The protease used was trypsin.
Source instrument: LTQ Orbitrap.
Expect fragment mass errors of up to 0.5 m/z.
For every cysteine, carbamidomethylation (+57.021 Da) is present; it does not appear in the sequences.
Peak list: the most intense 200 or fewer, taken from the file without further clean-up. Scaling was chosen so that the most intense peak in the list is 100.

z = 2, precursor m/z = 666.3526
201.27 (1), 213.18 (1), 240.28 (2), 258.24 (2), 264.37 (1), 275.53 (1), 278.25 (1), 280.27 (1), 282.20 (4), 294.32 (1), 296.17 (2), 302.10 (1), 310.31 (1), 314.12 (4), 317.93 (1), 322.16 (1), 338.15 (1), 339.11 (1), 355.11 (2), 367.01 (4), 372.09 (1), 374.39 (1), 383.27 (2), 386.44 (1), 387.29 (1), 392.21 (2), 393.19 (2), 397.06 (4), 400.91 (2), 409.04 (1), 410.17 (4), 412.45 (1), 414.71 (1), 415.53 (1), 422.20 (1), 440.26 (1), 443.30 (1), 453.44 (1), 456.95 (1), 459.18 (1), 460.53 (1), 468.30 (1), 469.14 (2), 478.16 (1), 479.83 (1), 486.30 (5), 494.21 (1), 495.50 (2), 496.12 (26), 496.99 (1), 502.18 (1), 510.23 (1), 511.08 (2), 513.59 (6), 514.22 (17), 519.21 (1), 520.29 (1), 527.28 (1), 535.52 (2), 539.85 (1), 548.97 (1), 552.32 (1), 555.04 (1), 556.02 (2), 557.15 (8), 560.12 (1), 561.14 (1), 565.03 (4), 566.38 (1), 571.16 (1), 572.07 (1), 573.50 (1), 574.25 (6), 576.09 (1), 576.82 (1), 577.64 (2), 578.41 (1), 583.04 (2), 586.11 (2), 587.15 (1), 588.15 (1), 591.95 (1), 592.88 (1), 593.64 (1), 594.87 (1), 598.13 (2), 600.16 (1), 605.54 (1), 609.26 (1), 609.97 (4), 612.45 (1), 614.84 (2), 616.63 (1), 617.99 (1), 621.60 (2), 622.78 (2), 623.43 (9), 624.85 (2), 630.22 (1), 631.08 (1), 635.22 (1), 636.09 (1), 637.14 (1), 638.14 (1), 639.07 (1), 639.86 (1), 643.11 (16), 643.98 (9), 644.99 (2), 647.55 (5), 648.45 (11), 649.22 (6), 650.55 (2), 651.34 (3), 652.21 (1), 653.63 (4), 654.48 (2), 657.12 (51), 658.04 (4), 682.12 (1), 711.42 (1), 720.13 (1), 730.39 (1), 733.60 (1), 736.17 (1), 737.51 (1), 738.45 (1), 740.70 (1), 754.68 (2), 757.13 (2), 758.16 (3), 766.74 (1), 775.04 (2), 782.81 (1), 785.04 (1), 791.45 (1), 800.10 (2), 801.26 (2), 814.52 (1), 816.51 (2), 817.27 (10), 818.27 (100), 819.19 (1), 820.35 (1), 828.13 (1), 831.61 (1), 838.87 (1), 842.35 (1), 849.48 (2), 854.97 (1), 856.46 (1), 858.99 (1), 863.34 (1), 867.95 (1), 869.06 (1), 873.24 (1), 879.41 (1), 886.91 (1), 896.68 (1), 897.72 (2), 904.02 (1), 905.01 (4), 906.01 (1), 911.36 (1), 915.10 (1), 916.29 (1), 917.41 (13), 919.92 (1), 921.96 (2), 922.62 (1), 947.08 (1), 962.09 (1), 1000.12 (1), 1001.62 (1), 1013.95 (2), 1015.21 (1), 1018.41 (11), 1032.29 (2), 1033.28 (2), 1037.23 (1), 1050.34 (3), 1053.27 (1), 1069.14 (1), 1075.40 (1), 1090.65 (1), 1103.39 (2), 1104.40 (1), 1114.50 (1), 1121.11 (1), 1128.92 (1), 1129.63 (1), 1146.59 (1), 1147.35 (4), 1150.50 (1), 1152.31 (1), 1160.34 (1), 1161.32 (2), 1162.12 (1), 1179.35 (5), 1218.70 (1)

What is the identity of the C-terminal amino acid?
The residue is lysine (K).

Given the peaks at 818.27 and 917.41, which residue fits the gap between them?
The peaks are 99.14 apart, matching valine (V) with residue mass 99.07.

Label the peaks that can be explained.
282.20 → y2 +EK(+6)
410.17 → y3 +Q
557.15 → y4 +F
818.27 → y6 +FN
917.41 → y7 +V
1018.41 → y8 +T
574.25 → y9^2+ +E
314.12 → b3 +LAE
514.22 → b5 +TV
1050.34 → b9
1179.35 → b10 +E
801.26 → y6-NH3
397.06 → b4-H2O
496.12 → b5-H2O
643.11 → b6-H2O
657.12 → prec-H2O^2+
496.99 → b5-H2O isotope
819.19 → y6 isotope

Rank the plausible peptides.
LAETVFNFQEK(+6) - 99%

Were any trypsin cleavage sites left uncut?
Count: 0.

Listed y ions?
y2, y3, y4, y6, y7, y8 and y9.

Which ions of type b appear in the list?
b3, b5, b9 and b10.